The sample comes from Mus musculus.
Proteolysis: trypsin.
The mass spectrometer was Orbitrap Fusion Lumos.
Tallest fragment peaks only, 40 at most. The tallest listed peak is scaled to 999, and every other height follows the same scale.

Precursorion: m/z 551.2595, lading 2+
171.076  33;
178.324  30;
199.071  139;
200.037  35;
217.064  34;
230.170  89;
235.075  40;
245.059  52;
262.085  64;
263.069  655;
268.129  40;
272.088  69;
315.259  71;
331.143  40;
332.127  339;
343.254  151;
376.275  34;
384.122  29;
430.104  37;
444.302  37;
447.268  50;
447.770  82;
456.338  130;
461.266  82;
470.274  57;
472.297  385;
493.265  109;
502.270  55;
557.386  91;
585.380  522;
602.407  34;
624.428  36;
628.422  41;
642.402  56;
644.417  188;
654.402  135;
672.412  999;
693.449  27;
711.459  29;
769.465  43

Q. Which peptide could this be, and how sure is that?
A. (tmt)-IELSPS(ph)M(ox)
ID confidence: 99%

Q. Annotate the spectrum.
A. 230.170 = whole tag | 235.075 = y2-H3PO4 | 315.259 = a1 | 332.127 = y3-H3PO4 | 343.254 = b1 | 430.104 = y3 | 444.302 = a2 | 472.297 = b2 | 502.270 = precursor-H3PO4^2+ | 557.386 = a3 | 585.380 = b3 | 644.417 = a4 | 654.402 = b4-H2O | 672.412 = b4 | 769.465 = b5

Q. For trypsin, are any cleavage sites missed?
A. Zero.

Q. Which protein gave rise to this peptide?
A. Titin (Ttn, A2ASS6), residues 2075 to 2081.

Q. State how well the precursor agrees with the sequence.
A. The theoretical m/z is 551.2587, which gives an error of +1.5 ppm.